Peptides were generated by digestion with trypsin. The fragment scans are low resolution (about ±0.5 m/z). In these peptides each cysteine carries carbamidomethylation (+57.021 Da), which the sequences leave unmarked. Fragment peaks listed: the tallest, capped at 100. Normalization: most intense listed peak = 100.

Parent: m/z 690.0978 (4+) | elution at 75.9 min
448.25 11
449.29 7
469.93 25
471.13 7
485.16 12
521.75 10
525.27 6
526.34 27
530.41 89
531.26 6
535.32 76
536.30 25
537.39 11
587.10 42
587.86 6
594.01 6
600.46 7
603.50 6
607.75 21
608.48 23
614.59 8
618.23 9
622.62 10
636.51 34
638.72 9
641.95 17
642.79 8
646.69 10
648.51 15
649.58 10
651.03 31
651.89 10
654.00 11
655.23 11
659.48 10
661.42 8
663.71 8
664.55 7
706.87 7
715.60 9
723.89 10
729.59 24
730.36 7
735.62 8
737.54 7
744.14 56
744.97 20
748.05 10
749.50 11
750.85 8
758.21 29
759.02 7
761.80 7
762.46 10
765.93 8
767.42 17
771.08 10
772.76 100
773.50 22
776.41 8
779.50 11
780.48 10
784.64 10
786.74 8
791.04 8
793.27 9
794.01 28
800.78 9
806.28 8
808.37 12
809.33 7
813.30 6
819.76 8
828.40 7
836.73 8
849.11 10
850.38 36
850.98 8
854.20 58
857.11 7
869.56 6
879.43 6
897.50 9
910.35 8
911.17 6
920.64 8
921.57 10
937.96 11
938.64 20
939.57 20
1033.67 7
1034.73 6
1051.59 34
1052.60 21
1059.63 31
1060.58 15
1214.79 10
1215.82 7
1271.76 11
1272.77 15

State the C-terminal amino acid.
Arginine (R).

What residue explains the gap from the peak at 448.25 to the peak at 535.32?
gap=87.07; residue=serine (S); residue mass=87.03

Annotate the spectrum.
[(448.25, "y3+ +LCR"), (535.32, "y4+ +S"), (648.51, "y5+ +I"), (762.46, "y6+ +N"), (1059.63, "y9+ +PAE"), (530.41, "y9++"), (587.10, "y10++ +L"), (622.62, "y11++ +A"), (651.03, "y12++ +G"), (744.14, "y13++ +W"), (772.76, "y14++ +G"), (854.20, "y15++ +Y"), (485.16, "b6+"), (600.46, "b7+ +D"), (938.64, "b11+"), (1214.79, "b13+ +LY"), (1271.76, "b14+ +G"), (636.51, "b14++"), (729.59, "b15++ +W"), (758.21, "b16++ +G"), (850.38, "b18++ +AL"), (1033.67, "b12-H2O+"), (536.30, "y4+ isotope"), (1060.58, "y9+ isotope"), (1215.82, "b13+ isotope")]

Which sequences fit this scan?
APSAGTDGPLALYGWGALPAENISLCR
Confidence: secure

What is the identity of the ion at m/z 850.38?
The peak at m/z 850.38 is b18++: the first 18 residues (APSAGTDGPLALYGWGAL), charge 2+.

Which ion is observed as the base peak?
The ion at m/z 772.76 is y14++, corresponding to the last 14 residues (GWGALPAENISLCR), charge 2+.

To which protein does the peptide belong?
Protein bassoon (Bsn, O88737, Mus musculus), residues 1621 to 1647.

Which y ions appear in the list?
y3, y4, y5, y6, y9, y10, y11, y12, y13, y14 and y15.